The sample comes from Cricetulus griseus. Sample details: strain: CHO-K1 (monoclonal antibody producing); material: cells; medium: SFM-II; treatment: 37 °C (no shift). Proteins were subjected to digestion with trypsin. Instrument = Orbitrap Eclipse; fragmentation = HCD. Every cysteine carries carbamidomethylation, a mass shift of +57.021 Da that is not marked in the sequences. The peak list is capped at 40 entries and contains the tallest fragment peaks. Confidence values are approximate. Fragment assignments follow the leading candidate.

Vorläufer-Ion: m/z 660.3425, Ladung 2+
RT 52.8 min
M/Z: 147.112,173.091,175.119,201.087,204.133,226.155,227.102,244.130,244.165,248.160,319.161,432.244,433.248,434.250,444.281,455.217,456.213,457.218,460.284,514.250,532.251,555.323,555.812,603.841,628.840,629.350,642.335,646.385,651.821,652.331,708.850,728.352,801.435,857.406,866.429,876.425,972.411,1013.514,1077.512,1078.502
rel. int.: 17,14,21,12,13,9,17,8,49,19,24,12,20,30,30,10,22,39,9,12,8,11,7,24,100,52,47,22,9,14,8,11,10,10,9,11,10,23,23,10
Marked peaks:
  147.112 y1
  173.091 a2
  201.087 b2
  248.160 y2
  444.281 y4
Peptide: AEDKEW[Trp->Kynurenin]IPVTK, probability 30%; alternatively something unlisted, probability 70%